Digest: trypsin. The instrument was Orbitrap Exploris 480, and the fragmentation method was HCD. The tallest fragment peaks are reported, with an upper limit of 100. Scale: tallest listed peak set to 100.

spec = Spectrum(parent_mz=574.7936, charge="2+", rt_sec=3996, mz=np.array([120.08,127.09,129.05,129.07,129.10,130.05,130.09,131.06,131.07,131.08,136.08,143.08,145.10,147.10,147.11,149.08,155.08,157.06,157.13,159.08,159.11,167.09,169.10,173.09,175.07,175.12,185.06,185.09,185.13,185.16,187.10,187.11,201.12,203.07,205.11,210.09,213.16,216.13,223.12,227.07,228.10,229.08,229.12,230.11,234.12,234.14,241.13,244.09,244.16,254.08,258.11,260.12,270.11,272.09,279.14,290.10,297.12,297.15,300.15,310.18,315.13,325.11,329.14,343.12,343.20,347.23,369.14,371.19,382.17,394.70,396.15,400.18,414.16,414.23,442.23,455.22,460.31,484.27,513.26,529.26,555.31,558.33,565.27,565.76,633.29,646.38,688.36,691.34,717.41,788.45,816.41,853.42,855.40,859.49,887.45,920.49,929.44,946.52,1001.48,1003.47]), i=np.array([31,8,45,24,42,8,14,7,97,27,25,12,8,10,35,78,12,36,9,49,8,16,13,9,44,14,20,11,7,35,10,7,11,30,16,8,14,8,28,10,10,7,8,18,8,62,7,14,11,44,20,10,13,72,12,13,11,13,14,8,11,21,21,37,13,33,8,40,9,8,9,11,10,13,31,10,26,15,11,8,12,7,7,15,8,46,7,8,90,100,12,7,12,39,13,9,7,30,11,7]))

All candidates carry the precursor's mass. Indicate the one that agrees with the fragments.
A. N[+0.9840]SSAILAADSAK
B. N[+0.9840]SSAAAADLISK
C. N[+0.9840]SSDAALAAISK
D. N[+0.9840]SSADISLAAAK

B.

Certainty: 0.99
Labelled peaks:
ion	m/z
y1	147.11
y2	234.14
y3	347.23
y4	460.31
y6	646.38
y7	717.41
y8	788.45
y9	859.49
y10	946.52
b2	203.07
b3	290.10
y1-H2O	129.10
y1-NH3	130.09
y2-H2O	216.13
b2-H2O	185.06
b3-H2O	272.09
b4-H2O	343.12
b5-H2O	414.16
a2	175.07
internal SAA	230.11
internal AAD	258.11
internal ADL	300.15
internal AAAD	329.14
internal AADL	371.19